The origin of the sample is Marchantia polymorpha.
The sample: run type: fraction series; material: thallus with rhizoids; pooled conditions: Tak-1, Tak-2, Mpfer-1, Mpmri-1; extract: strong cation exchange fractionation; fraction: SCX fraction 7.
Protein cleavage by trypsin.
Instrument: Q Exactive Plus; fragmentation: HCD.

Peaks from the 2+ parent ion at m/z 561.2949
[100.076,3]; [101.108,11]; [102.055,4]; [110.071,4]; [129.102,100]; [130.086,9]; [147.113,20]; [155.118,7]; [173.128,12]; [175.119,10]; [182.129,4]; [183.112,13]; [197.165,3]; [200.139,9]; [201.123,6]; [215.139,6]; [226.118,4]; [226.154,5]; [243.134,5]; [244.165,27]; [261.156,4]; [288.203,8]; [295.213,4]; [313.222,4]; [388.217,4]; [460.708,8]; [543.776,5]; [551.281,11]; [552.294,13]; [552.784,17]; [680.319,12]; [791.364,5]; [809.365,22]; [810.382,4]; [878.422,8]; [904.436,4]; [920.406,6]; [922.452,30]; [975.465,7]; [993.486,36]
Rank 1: KAIEEYGSPK
Estimated confidence: very high, 99%
Modifications: none
Calculated monoisotopic mass: 1120.5764 Da
Precursor error: -1.1 ppm
Bond coverage: 8 of 9
Protein: Starch synthase, chloroplastic/amyloplastic (AXG93_1864s1130, A0A176WRS2)
Position in protein: 554-563
Observed mass: 1120.575 Da
Labelled peaks:
[100.076,3] unknown; [101.108,11] a1; [102.055,4] immonium E; [110.071,4] unknown; [129.102,100] y1-H2O; [130.086,9] y1-NH3; [147.113,20] y1; [155.118,7] unknown; [173.128,12] unknown; [175.119,10] unknown; [182.129,4] b2-H2O; [183.112,13] b2-NH3; [197.165,3] unknown; [200.139,9] b2; [201.123,6] unknown; [215.139,6] int IE-CO; [226.118,4] unknown; [226.154,5] y2-H2O; [243.134,5] int IE; [244.165,27] y2; [261.156,4] unknown; [288.203,8] unknown; [295.213,4] b3-H2O; [313.222,4] b3; [388.217,4] y4; [460.708,8] unknown; [543.776,5] unknown; [551.281,11] y5; [552.294,13] parent-H2O++; [552.784,17] parent-NH3++; [680.319,12] y6; [791.364,5] y7-H2O; [809.365,22] y7; [810.382,4] unknown; [878.422,8] b8; [904.436,4] y8-H2O; [920.406,6] unknown; [922.452,30] y8; [975.465,7] b9; [993.486,36] y9